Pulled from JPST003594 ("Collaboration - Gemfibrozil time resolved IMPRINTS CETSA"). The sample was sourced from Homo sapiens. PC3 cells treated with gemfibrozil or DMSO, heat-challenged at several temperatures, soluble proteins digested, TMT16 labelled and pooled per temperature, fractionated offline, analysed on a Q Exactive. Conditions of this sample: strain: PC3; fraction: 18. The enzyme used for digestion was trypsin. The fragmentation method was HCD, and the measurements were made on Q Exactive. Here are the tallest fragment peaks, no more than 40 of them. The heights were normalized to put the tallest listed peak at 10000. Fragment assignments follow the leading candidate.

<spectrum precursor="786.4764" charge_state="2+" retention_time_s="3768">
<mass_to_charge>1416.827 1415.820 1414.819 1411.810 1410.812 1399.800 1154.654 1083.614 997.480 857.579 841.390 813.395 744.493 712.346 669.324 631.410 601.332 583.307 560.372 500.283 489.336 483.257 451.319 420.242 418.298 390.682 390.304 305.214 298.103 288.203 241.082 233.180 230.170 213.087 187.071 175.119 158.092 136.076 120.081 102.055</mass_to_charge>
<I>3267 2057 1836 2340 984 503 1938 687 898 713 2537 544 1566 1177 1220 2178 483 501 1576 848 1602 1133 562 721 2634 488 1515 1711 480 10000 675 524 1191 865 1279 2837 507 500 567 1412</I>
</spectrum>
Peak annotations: 158.092 (y1-NH3), 175.119 (y1), 213.087 (int(PD)), 288.203 (y2), 305.214 (tag ion), 390.304 (a1), 418.298 (b1), 483.257 (y4-NH3), 489.336 (b2), 500.283 (y4), 560.372 (b3), 601.332 (y5), 631.410 (b4), 744.493 (b5), 857.579 (b6), 1083.614 (y10), 1154.654 (y11)
Best hit: (tmtpro)-IAAAILNTPDLR (0.99)
Mods: a TMTpro tag on the N-terminus; Formula: C64[13C]7H123N17[15N]2O20; Theoretical neutral mass: 1570.9367 Da; Error: +1.0 ppm; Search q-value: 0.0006; Species: Homo sapiens; Neutral mass: 1570.938 Da; Order not shown by the fragments: P9-D10